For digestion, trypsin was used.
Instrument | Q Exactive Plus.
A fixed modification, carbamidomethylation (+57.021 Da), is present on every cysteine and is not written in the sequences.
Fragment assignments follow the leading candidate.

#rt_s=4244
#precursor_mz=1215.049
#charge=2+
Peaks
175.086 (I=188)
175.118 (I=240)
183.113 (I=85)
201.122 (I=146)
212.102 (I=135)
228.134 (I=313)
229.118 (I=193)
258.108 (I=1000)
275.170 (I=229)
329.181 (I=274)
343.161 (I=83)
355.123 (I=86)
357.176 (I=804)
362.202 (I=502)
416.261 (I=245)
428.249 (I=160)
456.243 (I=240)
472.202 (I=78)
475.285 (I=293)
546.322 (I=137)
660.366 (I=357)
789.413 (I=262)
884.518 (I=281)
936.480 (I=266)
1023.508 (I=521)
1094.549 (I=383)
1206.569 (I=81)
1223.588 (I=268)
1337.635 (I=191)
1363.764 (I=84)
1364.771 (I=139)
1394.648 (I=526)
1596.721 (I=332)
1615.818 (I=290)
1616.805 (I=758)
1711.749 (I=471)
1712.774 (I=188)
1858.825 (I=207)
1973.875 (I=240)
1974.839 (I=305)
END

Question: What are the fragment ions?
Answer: y3 (275.170); y4 (362.202); y5 (475.285); y6 (546.322); y7 (660.366); y8 (789.413); y9 (936.480); y10 (1023.508); y11 (1094.549); y12 (1223.588); y13 (1337.635); y14 (1394.648); y15 (1596.721); y16 (1711.749); y17 (1858.825); b3 (258.108); b4 (357.176); b5 (456.243); y2-NH3 (201.122); y12-NH3 (1206.569); a4 (329.181); a5 (428.249); internal EV (229.118)

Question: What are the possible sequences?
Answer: GAEVVDFDW(+15.99)GNEASFENALSGAK
Est. probability: 90%

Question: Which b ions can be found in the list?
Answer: b3, b4 and b5.

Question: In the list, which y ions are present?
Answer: y3, y4, y5, y6, y7, y8, y9, y10, y11, y12, y13, y14, y15, y16 and y17.